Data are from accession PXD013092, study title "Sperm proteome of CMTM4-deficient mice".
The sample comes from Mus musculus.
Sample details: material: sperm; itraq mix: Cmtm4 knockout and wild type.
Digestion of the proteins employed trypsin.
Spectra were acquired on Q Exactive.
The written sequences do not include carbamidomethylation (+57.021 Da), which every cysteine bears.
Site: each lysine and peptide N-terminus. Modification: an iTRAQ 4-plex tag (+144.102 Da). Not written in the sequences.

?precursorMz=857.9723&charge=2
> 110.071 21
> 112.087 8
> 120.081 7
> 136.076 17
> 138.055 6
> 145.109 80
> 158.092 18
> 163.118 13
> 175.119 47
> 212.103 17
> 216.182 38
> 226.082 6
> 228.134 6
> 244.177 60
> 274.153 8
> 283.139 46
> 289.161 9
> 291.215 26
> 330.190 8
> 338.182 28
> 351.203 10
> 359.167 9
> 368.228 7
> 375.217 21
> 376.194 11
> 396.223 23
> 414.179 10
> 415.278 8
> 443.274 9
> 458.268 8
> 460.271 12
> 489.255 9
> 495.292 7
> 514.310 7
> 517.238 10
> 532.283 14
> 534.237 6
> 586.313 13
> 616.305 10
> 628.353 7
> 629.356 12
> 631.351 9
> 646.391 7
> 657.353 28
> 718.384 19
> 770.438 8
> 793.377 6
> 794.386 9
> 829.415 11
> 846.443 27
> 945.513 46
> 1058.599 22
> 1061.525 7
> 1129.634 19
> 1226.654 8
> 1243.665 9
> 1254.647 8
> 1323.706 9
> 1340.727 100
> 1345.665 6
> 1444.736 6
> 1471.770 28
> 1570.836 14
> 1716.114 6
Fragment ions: y_14 = 1340.727; whole tag = 145.109; b_1 = 244.177; y_1 = 175.119; internal PNA = 283.139; y_10 = 945.513; a_1 = 216.182; y_15 = 1471.770; b_5 = 657.353; y_9 = 846.443; internal PNAI = 396.223; y_11 = 1058.599; b_2 = 375.217; y_8 = 718.384; y_12 = 1129.634; y_1-NH3 = 158.092; internal PN = 212.103; y_6 = 532.283; b_4 = 586.313; a_5 = 629.356; y_9-NH3 = 829.415; y_4 = 376.194; internal MPNA = 414.179; y_13 = 1243.665; y_14-NH3 = 1323.706; y_4-NH3 = 359.167; y_3 = 289.161; y_7 = 631.351; y_13-NH3 = 1226.654; b_6 = 770.438; imm(R-NH3) = 112.087; internal PNAIV = 495.292; internal VQ = 228.134
Putative peptide: VMPNAIVQSVGVSGGR
Assignment confidence: 99%
Modified residues: only the fixed ones
Formula: C70[13C]3H127N22[15N]O22S
Intensity explained: 72%
Neutral mass: 1713.930 Da